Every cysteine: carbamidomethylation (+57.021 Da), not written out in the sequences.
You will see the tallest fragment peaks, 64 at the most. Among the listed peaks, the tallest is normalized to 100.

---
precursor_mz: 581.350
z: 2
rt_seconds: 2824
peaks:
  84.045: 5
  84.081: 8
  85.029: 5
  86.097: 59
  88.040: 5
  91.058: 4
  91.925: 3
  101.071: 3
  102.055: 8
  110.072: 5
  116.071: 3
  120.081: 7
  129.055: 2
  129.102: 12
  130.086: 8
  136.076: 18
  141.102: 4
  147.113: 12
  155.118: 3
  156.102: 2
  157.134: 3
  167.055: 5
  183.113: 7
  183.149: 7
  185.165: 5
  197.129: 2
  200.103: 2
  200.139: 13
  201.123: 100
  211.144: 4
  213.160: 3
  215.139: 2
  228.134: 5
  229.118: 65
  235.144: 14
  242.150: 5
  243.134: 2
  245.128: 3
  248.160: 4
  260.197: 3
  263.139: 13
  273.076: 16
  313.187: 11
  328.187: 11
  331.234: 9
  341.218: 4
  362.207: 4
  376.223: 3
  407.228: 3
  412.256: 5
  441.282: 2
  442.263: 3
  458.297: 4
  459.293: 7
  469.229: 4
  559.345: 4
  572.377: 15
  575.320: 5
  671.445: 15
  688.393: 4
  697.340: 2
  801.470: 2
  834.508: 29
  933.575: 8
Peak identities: y1 +K = 147.113, y2 +I = 260.197, y3 +A = 331.234, y4 +Q = 459.293, y5 +L = 572.377, y6 +V = 671.445, y7 +Y = 834.508, y8 +V = 933.575, b2 +N(+0.98)L = 229.118, b3 +V = 328.187, y1-H2O = 129.102, y1-NH3 = 130.086, y4-H2O = 441.282, y4-NH3 = 442.263, a1 = 88.040, a2 = 201.123, LV-CO internal = 185.165, QA internal = 200.103, LV internal = 213.160, VY-CO internal = 235.144, LQ internal = 242.150, VY internal = 263.139, LQA internal = 313.187, VLQ internal = 341.218, VYV internal = 362.207, LVY internal = 376.223, VLQA internal = 412.256, imm(Q-NH3) = 84.045, imm(K-NH3) = 84.081, imm(L/I) = 86.097, imm(Q) = 101.071, imm(Y) = 136.076
Candidate peptides:
  N(+0.98)LVYVLQAIK | 0.98
Modified residues: deamidation on N1 | Share of listed intensity explained: 76% | Backbone bonds with an ion: 8 of 9 | Protein: Large ribosomal subunit protein uL10 (rplJ, B5Y932) | Position in protein: 160-169 | Taxon: Coprothermobacter proteolyticus | Order not shown by the fragments: N1-L2

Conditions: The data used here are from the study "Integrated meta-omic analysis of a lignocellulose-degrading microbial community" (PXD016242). The sample: organism: SEM1b microbial consortium (Ruminiclostridium thermocellum, Coprothermobacter proteolyticus, Methanothermobacter thermautotrophicus and others); material: cells from culture; medium: spruce cellulose medium; time: 13 h. Proteins were subjected to digestion with trypsin. MS2 spectra: HCD, acquired on Q Exactive.